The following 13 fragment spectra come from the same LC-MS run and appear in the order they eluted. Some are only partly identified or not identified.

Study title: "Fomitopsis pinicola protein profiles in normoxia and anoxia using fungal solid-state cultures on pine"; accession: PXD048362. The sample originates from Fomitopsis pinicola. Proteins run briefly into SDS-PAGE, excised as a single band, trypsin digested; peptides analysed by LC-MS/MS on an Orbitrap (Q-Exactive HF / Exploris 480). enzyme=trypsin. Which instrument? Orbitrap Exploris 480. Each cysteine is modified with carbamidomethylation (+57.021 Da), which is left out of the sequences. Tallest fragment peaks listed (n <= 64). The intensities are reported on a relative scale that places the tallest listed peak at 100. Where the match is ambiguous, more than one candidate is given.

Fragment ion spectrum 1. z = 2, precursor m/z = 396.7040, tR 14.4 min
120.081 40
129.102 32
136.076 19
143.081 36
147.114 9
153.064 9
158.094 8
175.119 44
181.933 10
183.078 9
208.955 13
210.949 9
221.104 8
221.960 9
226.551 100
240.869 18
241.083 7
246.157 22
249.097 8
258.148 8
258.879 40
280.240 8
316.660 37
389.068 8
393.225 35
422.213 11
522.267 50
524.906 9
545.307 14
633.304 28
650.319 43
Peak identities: 120.081 = imm. F; 143.081 = b2; 158.094 = y1-17; 175.119 = y1; 246.157 = y2; 316.660 = y5-18^2; 393.225 = y3; 522.267 = y4; 633.304 = y5-17; 650.319 = y5
Candidates:
#1 AAQEFAR, 90%
Modified residues: none
Precursor error: +1.1 ppm
Order taken from the database: none

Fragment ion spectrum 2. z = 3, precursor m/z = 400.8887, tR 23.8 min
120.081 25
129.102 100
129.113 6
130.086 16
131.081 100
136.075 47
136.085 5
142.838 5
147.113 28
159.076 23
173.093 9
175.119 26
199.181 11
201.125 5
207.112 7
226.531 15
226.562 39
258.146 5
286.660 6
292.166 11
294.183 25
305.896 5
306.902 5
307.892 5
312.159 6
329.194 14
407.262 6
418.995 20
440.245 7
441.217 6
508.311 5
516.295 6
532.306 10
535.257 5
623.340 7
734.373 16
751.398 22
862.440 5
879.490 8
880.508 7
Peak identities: no ion series assigned
Candidates: no confident match

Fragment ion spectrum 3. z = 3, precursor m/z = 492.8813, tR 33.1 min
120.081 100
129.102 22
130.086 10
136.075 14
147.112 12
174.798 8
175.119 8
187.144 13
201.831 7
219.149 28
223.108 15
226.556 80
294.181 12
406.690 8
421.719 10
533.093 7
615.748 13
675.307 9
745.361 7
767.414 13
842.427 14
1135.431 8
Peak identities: 120.081 = imm. F; 129.102 = y1-18; 130.086 = y1-17; 136.075 = imm. Y; 147.112 = y1; 219.149 = a2; 294.181 = y2; 406.690 = y6^2; 615.748 = y9^2
Candidates:
#1 FVCEEHYAM[Oxidation]FK, 98%
Modified residues: oxidation on M9
Precursor error: +0.5 ppm
Order taken from the database: F1-V2, C3-E5, H6-M9

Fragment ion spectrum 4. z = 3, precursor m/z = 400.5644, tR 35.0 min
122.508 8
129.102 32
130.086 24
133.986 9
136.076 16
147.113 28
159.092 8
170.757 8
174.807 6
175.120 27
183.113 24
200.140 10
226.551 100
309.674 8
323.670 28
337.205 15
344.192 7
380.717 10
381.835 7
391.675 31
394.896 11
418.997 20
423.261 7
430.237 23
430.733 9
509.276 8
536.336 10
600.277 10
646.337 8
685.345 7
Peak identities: no ion series assigned
Candidates: not identified

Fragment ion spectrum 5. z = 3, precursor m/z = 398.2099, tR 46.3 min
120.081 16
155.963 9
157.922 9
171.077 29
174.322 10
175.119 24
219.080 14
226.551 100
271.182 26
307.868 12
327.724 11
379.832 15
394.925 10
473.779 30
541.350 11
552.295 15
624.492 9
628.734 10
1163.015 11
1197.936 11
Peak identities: 175.119 = y1; 219.080 = a2; 271.182 = y4^2; 327.724 = y5^2; 473.779 = y7^2
Candidates:
#1 DMEYIPLRR, 95%
Modified residues: none
Precursor error: +0.7 ppm
Order taken from the database: D1-M2, E3-Y4, P6-R8

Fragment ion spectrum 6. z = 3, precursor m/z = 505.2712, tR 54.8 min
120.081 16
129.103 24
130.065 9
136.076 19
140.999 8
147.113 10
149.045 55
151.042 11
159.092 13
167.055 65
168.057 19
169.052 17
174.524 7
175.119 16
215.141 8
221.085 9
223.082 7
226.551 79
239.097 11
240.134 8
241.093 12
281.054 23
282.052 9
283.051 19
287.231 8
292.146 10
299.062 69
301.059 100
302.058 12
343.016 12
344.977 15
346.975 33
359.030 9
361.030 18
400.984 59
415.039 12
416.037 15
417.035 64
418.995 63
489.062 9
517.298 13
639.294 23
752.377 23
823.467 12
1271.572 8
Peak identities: no ion series assigned
Candidates: unassigned

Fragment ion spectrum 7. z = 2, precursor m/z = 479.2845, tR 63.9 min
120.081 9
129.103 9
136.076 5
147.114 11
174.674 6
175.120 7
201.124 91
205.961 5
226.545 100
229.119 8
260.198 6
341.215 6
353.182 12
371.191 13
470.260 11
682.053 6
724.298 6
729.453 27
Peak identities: 129.103 = y1-18; 147.114 = y1; 201.124 = a2; 229.119 = b2; 260.198 = y2; 470.260 = b5; 729.453 = y7
Candidates:
#1 EVGALLDLK, 80%
#2 DIELQVLK, 5%
Another sequence also explains some of the peaks.

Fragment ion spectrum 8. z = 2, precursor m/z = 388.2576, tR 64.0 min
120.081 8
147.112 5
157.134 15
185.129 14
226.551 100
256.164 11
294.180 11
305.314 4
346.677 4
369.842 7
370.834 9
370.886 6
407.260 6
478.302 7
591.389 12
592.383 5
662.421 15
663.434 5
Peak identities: 120.081 = imm. F; 147.112 = y1; 157.134 = a2; 185.129 = b2; 256.164 = internal AIA; 294.180 = y2; 407.260 = y3; 478.302 = y4; 591.389 = y5; 662.421 = y6
Candidates:
#1 IAIALFK, 98%
Modified residues: none
Precursor error: +0.4 ppm
Order taken from the database: none

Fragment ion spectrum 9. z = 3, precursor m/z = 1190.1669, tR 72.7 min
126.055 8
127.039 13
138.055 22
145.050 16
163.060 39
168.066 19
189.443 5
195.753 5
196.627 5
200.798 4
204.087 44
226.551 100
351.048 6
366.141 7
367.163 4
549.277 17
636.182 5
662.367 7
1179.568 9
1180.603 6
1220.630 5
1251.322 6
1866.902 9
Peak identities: no ion series assigned
Candidates: none found

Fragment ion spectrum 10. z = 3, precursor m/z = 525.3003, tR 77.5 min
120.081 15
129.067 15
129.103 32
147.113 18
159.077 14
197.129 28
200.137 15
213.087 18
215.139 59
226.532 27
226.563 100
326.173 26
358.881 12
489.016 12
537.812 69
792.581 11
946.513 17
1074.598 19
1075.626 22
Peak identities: no ion series assigned
Candidates: not identified

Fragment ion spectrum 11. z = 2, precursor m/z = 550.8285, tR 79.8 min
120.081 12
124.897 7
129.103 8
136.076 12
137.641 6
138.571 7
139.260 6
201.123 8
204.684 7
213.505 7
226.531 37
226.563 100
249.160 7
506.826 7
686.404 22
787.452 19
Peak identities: 201.123 = b2; 686.404 = y6; 787.452 = y7
Candidates:
#1 LSLTGMLLPR, 90%
Modified residues: none
Precursor error: +0.1 ppm
Order taken from the database: L1-S2, G5-R10

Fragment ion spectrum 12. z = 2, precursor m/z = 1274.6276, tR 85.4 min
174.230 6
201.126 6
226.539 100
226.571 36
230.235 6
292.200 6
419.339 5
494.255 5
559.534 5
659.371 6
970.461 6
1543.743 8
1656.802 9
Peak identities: 201.126 = b2; 659.371 = y7; 1543.743 = y15; 1656.802 = y16
Candidates:
#1 TVASGFDTIIDSGTTLM[Oxidation]YGPTSAVK, 60%

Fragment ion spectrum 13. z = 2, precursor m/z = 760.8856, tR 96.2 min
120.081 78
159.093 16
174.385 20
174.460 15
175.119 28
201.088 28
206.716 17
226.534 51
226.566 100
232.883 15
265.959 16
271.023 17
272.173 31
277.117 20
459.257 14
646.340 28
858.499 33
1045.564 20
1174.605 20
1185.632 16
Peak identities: no ion series assigned
Candidates: unidentified